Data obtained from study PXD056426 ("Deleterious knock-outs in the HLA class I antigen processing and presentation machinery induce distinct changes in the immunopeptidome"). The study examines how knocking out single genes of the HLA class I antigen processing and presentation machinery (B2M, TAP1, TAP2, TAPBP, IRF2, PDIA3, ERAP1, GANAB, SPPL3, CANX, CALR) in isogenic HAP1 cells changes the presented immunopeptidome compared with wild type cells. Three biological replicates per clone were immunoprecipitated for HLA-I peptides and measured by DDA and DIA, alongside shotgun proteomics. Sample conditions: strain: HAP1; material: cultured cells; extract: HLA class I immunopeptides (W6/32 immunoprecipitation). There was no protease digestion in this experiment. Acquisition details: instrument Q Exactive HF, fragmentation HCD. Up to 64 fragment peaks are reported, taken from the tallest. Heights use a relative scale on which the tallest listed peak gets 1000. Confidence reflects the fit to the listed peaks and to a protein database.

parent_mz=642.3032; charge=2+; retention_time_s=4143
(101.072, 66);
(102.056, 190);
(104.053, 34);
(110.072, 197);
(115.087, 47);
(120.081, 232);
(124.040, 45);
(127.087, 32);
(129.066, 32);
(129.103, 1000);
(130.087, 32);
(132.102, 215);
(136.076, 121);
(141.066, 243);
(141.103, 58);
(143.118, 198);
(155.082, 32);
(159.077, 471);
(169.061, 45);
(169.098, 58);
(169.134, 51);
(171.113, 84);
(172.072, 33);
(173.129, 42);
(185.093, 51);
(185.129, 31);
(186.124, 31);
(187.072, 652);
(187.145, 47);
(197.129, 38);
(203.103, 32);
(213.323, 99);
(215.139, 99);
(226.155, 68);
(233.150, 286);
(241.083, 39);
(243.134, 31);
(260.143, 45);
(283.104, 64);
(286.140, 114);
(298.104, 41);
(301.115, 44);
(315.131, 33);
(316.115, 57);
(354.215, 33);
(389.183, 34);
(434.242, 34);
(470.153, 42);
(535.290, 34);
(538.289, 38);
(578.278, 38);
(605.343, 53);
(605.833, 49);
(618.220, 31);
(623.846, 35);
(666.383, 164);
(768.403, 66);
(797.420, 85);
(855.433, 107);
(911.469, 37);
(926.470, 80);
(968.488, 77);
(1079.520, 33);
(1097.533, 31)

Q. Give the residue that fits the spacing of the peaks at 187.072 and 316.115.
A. For a gap of 129.043, the match is glutamate (E), with residue mass 129.043.

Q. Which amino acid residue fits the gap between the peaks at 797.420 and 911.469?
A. The gap equals 114.049 and corresponds to asparagine (N), which has a residue mass of 114.043.

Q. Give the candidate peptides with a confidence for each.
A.
- GEEGNMKFGTTL (99%)

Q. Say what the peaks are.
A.
102.056: imm. E
104.053: imm. M
120.081: imm. F
132.102: y1
159.077: a2
169.061: b2-H2O
172.072: GN internal
185.093: TT-H2O internal
187.072: b2
203.103: TT internal
215.139: y2-H2O
233.150: y2
260.143: MK internal
283.104: EGN-H2O internal
298.104: b3-H2O
301.115: EGN internal
316.115: b3
434.242: KFGT internal
470.153: b5-NH3
538.289: y5
618.220: b6
666.383: y6
797.420: y7
911.469: y8
968.488: y9
1079.520: y10-H2O
1097.533: y10